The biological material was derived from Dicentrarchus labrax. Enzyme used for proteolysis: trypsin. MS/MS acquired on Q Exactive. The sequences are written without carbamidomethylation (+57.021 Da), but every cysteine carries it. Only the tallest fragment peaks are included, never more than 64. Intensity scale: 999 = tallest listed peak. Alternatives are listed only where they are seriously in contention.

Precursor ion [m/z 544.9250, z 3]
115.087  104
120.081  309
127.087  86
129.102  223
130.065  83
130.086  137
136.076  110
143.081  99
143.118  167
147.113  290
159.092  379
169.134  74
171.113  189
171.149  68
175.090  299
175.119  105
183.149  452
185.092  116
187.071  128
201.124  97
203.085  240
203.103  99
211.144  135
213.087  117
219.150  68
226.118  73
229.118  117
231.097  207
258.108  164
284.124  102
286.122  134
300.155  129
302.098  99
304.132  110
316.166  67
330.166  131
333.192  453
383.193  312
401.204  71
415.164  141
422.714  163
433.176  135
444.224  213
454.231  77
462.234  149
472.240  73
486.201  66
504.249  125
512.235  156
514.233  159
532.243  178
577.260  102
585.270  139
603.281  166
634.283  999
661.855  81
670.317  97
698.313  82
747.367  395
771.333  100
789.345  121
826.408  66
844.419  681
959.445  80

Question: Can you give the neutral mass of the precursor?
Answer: From (m/z − 1.00728) × 3 we get 1631.753 Da.

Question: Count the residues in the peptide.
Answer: A total of 15 residues.

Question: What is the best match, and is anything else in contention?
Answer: {"MATEVAADPLGDEWK": "99%"}

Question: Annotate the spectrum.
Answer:
| m/z | ion |
|---|---|
| 115.087 | int AA-CO |
| 129.102 | y1-H2O |
| 130.086 | y1-NH3 |
| 143.081 | int AA |
| 143.118 | int VA-CO |
| 147.113 | y1 |
| 159.092 | immonium W |
| 171.113 | int VA |
| 175.090 | a2 |
| 183.149 | int PL-CO |
| 185.092 | int DP-CO |
| 187.071 | int AD |
| 201.124 | int EV-CO |
| 203.085 | b2 |
| 203.103 | int TE-CO |
| 211.144 | int PL |
| 213.087 | int DP |
| 229.118 | int EV |
| 231.097 | int TE |
| 258.108 | int AAD |
| 284.124 | int ADP |
| 286.122 | b3-H2O |
| 300.155 | int EVA |
| 302.098 | int GDE |
| 304.132 | b3 |
| 316.166 | y2-NH3 |
| 330.166 | int TEV |
| 333.192 | y2 |
| 383.193 | int DPLG |
| 401.204 | int ATEV |
| 415.164 | b4-H2O |
| 422.714 | y7 2+ |
| 433.176 | b4 |
| 444.224 | y3-H2O |
| 462.234 | y3 |
| 504.249 | a5 |
| 512.235 | int PLGDE |
| 514.233 | b5-H2O |
| 532.243 | b5 |
| 577.260 | y4 |
| 585.270 | b6-H2O |
| 603.281 | b6 |
| 634.283 | y5 |
| 698.313 | int PLGDEW |
| 747.367 | y6 |
| 771.333 | b8-H2O |
| 789.345 | b8 |
| 826.408 | y7-H2O |
| 844.419 | y7 |
| 959.445 | y8 |

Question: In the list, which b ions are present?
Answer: b2, b3, b4, b5, b6 and b8.